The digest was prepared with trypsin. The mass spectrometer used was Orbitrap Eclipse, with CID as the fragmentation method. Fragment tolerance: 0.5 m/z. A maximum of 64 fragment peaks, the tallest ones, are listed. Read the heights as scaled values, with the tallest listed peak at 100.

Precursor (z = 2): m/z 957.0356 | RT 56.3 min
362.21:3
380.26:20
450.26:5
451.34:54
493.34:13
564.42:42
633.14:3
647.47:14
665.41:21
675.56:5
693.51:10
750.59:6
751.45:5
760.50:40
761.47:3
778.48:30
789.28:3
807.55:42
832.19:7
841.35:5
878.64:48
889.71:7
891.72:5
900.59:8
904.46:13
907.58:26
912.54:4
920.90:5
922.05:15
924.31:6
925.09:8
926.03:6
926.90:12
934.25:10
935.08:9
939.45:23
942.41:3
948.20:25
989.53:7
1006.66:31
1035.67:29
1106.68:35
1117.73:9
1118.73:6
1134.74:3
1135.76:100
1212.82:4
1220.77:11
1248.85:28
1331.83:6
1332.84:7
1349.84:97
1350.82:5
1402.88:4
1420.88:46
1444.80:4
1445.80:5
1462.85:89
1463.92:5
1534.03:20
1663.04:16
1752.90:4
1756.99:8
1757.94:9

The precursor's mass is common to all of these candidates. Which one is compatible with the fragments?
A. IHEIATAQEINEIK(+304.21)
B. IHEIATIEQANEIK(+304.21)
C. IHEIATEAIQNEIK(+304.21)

Choice B, IHEIATIEQANEIK(+304.21).

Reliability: 0.99
Identified fragments:
ion	m/z
b3-H2O	362.21
b3	380.26
y1	451.34
b4	493.34
b5 or y2	564.42
b6-H2O	647.47
b6	665.41
y3	693.51
a7	750.59
b7-H2O	760.50
b7-H2O M+1	761.47
b7	778.48
y4	807.55
y12++	832.19
y5	878.64
b8-H2O	889.71
y13-H2O++	891.72
y13++	900.59
b8	907.58
prec-H2O++	948.20
y6	1006.66
b9	1035.67
b10	1106.68
y7-H2O	1117.73
y7	1135.76
b11	1220.77
y8	1248.85
y9	1349.84
y9 M+1	1350.82
y10-H2O	1402.88
y10	1420.88
b13-H2O	1444.80
b13-NH3	1445.80
b13	1462.85
b13 M+1	1463.92
y11	1534.03
y12	1663.04